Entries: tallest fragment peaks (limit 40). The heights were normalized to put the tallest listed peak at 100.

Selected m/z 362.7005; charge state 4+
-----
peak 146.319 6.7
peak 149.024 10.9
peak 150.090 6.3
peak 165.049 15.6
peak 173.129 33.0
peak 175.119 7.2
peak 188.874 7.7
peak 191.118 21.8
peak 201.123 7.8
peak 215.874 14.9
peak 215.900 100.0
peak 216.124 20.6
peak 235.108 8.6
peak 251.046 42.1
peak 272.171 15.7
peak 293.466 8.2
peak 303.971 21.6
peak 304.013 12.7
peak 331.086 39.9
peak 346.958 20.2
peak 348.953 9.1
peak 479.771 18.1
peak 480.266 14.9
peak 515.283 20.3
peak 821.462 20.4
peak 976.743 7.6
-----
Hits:
  AFSIAHDALHIPR: fairly high, 90%
Modified residues: none; Calculated mass: 1446.7732 Da; Matched intensity: 17%; Order not fixed by the main ion series: A1-I4, A5-H6, D7-I11
Marked peaks: [(175.119, "y(1)"), (272.171, "y(2)"), (821.462, "y(7)"), (515.283, "y(9)²⁺"), (191.118, "a(2)")]

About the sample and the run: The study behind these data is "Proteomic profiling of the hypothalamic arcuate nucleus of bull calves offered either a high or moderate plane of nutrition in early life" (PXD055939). The analysed material came from Bos taurus. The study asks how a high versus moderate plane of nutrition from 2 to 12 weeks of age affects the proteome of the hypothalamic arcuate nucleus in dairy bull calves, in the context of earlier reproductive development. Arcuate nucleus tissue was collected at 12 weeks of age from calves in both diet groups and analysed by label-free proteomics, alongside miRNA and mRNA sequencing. Experimental condition: material: hypothalamic arcuate nucleus. The protease used was trypsin. The spectra come from Q Exactive HF, and fragmentation was by HCD.